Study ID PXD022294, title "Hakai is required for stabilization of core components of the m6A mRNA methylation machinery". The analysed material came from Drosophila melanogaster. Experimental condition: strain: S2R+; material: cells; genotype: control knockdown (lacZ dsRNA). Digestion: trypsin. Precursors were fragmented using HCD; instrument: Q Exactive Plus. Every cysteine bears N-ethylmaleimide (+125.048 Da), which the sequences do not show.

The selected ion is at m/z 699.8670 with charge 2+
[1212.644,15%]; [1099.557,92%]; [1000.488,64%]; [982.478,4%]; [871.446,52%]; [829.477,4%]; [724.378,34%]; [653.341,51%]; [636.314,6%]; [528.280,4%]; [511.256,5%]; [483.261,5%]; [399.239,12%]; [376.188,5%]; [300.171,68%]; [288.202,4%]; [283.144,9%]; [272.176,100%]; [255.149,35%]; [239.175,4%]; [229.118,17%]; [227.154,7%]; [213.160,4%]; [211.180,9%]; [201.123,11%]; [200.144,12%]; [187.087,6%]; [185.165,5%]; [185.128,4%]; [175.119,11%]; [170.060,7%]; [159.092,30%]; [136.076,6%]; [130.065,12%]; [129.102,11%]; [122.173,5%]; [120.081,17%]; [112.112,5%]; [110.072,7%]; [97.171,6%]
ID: WLVEFAPSFFR (0.99)
Mods: none
Formula: C71H95N15O15
Calculated monoisotopic mass: 1397.7132 Da
Precursor error: +4.5 ppm
Intensity explained: 79%
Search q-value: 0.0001
Protein: ATP-dependent RNA helicase DHX8 (pea, A1Z9L3)
Protein's organism: Drosophila melanogaster
Stretches of unproven order: P7-F10
Ion assignments:
ion	m/z
imm F	120.081
imm W	159.092
y1	175.119
int. LV-CO	185.165
int. VE-CO	201.123
int. LV	213.160
int. VE	229.118
a2	272.176
b2	300.171
int. VEF	376.188
b3	399.239
b4	528.280
y5-NH3	636.314
y5	653.341
y6	724.378
y7	871.446
y8-H2O	982.478
y8	1000.488
y9	1099.557
y10	1212.644